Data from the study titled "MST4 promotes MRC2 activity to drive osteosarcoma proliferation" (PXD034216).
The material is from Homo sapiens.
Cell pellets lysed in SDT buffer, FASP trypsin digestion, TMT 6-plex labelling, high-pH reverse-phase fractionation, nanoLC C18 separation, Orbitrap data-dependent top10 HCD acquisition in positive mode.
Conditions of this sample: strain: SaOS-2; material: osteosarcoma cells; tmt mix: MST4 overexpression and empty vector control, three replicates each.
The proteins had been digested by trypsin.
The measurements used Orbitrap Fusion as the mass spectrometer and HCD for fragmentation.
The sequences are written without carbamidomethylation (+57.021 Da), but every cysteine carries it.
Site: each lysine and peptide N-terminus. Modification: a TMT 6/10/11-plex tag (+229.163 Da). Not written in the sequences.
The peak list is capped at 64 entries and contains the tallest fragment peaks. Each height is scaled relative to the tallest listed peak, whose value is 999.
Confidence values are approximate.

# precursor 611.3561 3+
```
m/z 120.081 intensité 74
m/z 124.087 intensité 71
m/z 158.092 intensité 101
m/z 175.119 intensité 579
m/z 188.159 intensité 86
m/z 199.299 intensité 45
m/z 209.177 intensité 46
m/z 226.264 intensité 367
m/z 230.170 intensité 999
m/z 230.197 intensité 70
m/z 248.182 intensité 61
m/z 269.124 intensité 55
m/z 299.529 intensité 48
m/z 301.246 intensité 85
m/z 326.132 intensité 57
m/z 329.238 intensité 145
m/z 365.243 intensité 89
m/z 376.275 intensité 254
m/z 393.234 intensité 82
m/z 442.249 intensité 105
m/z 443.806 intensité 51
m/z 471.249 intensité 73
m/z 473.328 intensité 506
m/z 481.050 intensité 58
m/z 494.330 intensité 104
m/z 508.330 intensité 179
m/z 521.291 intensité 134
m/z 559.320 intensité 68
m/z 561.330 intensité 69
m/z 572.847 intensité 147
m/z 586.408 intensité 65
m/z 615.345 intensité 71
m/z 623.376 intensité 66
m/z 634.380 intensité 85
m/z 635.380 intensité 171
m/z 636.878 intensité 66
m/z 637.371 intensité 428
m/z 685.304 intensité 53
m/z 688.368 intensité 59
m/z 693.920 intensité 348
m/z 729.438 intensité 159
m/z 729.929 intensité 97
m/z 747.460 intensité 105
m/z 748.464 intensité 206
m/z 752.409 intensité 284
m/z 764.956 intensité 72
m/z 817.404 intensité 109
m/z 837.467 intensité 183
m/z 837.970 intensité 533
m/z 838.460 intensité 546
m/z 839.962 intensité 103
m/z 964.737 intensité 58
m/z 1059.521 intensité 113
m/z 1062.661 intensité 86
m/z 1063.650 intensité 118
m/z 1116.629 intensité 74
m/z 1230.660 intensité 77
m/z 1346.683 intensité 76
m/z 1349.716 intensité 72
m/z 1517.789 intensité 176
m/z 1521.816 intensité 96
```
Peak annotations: y1-NH3+ (158.092), y1+ (175.119), tag ion (230.170), a1+ (301.246), b1+ (329.238), b4++ (443.806), b5++ (508.330), y5+ (559.320), b6++ (572.847), b7++ (637.371), y6+ (688.368), b8++ (693.920), b9++ (729.438), y11++ (752.409), b10++ (764.956), y7+ (817.404), y9+ (1059.521)
Likeliest peptide: VSKLEEELAAER (0.99)
Modifications: only the fixed ones; Elemental formula: C74[13C]8H140N18[15N]2O26; Calculated monoisotopic mass: 1831.0457 Da; Precursor mass error: +0.4 ppm; Intensity explained: 41%; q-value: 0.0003; Source protein: CTTNBP2 N-terminal-like protein (CTTNBP2NL, Q9P2B4); Location: 214-225; Order not shown by the fragments: S2-K3